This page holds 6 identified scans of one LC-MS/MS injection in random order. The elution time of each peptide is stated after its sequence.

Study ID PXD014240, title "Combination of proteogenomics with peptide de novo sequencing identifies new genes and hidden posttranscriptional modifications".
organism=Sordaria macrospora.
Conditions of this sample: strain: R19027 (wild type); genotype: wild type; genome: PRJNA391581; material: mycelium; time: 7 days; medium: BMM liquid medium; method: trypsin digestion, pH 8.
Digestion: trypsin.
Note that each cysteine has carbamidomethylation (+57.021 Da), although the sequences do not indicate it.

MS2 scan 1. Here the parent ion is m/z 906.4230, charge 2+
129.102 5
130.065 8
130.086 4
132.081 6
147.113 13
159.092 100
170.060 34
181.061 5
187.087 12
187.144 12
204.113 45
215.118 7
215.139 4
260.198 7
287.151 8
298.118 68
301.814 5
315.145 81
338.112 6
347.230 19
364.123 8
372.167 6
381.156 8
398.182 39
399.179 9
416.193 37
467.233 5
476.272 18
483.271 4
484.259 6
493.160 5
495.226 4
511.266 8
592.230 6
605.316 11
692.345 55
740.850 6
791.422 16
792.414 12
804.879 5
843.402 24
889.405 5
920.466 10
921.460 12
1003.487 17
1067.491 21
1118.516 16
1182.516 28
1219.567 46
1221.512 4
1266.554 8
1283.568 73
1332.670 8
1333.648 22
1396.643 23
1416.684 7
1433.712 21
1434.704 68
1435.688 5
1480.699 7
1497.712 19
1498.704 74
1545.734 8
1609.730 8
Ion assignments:
* 129.102 = y1-H2O
* 130.086 = y1-NH3
* 147.113 = y1
* 159.092 = W immonium
* 187.144 = int TI-CO
* 215.139 = int TI
* 260.198 = y2
* 287.151 = a2
* 298.118 = b2-NH3
* 315.145 = b2
* 347.230 = y3
* 398.182 = b3-H2O
* 416.193 = b3
* 476.272 = y4
* 493.160 = int TDM(ox)E
* 511.266 = b4-H2O
* 605.316 = y5
* 692.345 = y6
* 740.850 = y13-NH3++
* 791.422 = y7
* 804.879 = y14-NH3++
* 920.466 = y8
* 1067.491 = y9
* 1118.516 = y10-CH4SO
* 1182.516 = y10
* 1219.567 = y11-CH4SO
* 1266.554 = y11-NH3
* 1283.568 = y11
* 1396.643 = y12
* 1497.712 = y13
Leading candidate: WQTITDM(ox)EVSEESIK, probability 99%
tR = 47.8 min

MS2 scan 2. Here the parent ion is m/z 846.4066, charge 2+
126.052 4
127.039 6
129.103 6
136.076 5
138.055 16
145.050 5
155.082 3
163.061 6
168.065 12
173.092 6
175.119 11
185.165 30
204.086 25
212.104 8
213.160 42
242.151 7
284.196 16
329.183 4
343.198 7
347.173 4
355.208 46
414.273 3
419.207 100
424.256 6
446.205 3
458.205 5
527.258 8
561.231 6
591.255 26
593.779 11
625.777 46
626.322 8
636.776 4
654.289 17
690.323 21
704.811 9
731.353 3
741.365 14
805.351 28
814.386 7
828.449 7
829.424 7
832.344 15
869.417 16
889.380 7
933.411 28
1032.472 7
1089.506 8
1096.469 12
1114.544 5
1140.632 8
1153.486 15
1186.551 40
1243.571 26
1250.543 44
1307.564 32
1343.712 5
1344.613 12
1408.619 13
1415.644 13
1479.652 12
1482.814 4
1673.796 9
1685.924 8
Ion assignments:
* 136.076 = Y immonium
* 155.082 = int GP
* 173.092 = int AT
* 175.119 = y1
* 185.165 = a2
* 212.104 = int GPG
* 213.160 = b2
* 284.196 = b3
* 343.198 = int LATG
* 355.208 = y3-CH4SO
* 419.207 = y3
* 424.256 = b5-H2O
* 446.205 = int PGYQ
* 458.205 = y8-H2O++
* 527.258 = y5-CH4SO
* 561.231 = int PGYQD
* 591.255 = y5
* 593.779 = y11-CH4SO++
* 625.777 = y11++
* 626.322 = y6-CH4SO
* 654.289 = y12++
* 690.323 = y6
* 704.811 = y13++
* 805.351 = y7
* 869.417 = y8-CH4SO
* 933.411 = y8
* 1032.472 = y9-CH4SO
* 1096.469 = y9
* 1153.486 = y10
* 1186.551 = y11-CH4SO
* 1243.571 = y12-CH4SO
* 1250.543 = y11
* 1307.564 = y12
* 1344.613 = y13-CH4SO
* 1408.619 = y13
* 1479.652 = y14
Leading candidate: VLATGPGYQDVGDPM(ox)R, probability 99%
tR = 38.3 min

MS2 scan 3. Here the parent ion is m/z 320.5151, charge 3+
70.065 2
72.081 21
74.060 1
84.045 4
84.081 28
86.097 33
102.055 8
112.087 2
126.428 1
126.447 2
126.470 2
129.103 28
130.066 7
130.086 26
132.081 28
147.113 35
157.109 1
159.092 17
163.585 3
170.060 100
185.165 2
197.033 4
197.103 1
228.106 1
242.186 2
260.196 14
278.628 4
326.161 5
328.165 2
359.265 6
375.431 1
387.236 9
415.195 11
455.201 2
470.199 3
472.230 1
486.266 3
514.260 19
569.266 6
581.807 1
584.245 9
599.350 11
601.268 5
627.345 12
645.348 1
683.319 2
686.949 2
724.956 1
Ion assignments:
* 72.081 = V immonium
* 74.060 = y1++
* 84.045 = E-H2O immonium
* 84.081 = K-NH3 immonium
* 86.097 = L/I immonium
* 102.055 = E immonium
* 112.087 = R-NH3 immonium
* 129.103 = y1-H2O
* 130.086 = y1-NH3
* 147.113 = y1
* 159.092 = W immonium
* 163.585 = b2-NH3++
* 228.106 = b3-NH3++
* 242.186 = y2-H2O
* 260.196 = y2
* 326.161 = b2-NH3
* 359.265 = y3
* 387.236 = y6++
* 415.195 = int REE
* 455.201 = b3-NH3
* 472.230 = b3
* 514.260 = int REEV
* 584.245 = b4-NH3
* 599.350 = y5-H2O
* 601.268 = b4
* 683.319 = b5-NH3
Leading candidate: WREEVLK, probability 99%
tR = 15.9 min

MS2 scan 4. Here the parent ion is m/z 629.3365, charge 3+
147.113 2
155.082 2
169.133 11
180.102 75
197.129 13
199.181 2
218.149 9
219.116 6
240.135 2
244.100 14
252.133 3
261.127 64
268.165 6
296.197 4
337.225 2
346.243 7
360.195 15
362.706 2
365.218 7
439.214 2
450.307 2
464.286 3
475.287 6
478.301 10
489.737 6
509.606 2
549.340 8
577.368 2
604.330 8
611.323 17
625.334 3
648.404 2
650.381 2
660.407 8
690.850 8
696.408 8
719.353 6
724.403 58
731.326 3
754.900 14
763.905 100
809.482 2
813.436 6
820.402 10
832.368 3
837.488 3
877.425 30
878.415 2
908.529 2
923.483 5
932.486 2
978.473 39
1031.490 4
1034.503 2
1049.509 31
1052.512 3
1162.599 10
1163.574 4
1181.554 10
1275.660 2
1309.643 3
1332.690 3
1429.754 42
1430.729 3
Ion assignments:
* 147.113 = y1
* 155.082 = int PG
* 197.129 = b2-CH4SO
* 218.149 = y2
* 252.133 = int PPG
* 261.127 = b2
* 268.165 = int PGL
* 296.197 = b3-CH4SO
* 346.243 = y3
* 360.195 = b3
* 365.218 = int PPGL
* 439.214 = y8++
* 475.287 = y4
* 478.301 = int PPGLL
* 489.737 = y9++
* 509.606 = y15+++
* 549.340 = int PPGLLA
* 604.330 = y5
* 611.323 = b6
* 660.407 = b7-CH4SO
* 696.408 = a7
* 719.353 = y6
* 724.403 = b7
* 754.900 = y15-H2O++
* 763.905 = y15++
* 813.436 = y16++
* 820.402 = y7
* 837.488 = b8
* 877.425 = y8
* 908.529 = b9
* 978.473 = y9
* 1031.490 = y10-H2O
* 1049.509 = y10
* 1162.599 = y11
* 1275.660 = y12
* 1332.690 = y13
* 1429.754 = y14
Leading candidate: LM(ox)VPPGLLATGTDEEKAK, probability 99%
tR = 55.3 min

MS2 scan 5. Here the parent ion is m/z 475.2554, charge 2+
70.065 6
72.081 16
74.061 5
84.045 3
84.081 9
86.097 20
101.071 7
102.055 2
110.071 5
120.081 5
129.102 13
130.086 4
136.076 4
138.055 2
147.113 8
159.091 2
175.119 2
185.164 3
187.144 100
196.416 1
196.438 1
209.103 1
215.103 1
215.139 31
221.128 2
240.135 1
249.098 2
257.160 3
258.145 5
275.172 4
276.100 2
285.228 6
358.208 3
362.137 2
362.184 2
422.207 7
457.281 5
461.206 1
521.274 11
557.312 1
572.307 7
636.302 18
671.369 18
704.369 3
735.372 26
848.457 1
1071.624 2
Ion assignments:
* 72.081 = V immonium
* 74.061 = a1
* 84.045 = Q-NH3 immonium
* 84.081 = K-NH3 immonium
* 86.097 = L/I immonium
* 101.071 = Q immonium
* 129.102 = y1-H2O
* 130.086 = y1-NH3
* 147.113 = y1
* 187.144 = a2
* 215.103 = int VD
* 215.139 = b2
* 257.160 = y2-H2O
* 258.145 = y2-NH3
* 275.172 = y2
* 276.100 = int M(ox)Q
* 358.208 = y3-CH4SO
* 362.137 = int DVM(ox)
* 422.207 = y3
* 461.206 = int VDVM(ox)
* 521.274 = y4
* 572.307 = y5-CH4SO
* 636.302 = y5
* 671.369 = y6-CH4SO
* 735.372 = y6
* 848.457 = y7
Leading candidate: TLVDVM(ox)QK, probability 99%
tR = 18.7 min

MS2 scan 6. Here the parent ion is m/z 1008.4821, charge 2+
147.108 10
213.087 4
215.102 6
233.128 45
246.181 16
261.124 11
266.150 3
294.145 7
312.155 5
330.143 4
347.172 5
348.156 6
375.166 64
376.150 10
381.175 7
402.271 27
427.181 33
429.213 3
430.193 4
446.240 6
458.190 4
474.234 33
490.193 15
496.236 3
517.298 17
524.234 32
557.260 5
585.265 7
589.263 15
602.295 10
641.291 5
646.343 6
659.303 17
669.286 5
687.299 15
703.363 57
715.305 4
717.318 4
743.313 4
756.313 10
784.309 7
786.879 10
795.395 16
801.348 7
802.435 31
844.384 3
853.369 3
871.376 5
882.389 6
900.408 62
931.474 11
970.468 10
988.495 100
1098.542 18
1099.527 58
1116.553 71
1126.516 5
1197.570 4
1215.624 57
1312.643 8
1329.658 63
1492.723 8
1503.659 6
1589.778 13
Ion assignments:
* 213.087 = b2
* 215.102 = int VD
* 233.128 = int PY-CO
* 246.181 = y2
* 261.124 = int PY
* 294.145 = b3-H2O
* 312.155 = b3
* 375.166 = int PYN
* 376.150 = int DPY
* 402.271 = y4
* 427.181 = b4
* 474.234 = int PYNV
* 490.193 = int DPYN
* 517.298 = y5
* 524.234 = b5
* 602.295 = int PYNVQ
* 646.343 = y6
* 659.303 = a6
* 669.286 = b6-H2O
* 687.299 = b6
* 703.363 = y7
* 784.309 = b7-NH3
* 786.879 = y15-NH3++
* 795.395 = y15++
* 801.348 = b7
* 802.435 = y8
* 900.408 = b8
* 931.474 = y9
* 988.495 = y10
* 1098.542 = y11-H2O
* 1099.527 = y11-NH3
* 1116.553 = y11
* 1215.624 = y12
* 1312.643 = y13-NH3
* 1329.658 = y13
* 1492.723 = y14
* 1589.778 = y15
Leading candidate: (pyro)-QTVDPYNVQGEVGEDGVVK, probability 99%
tR = 66.3 min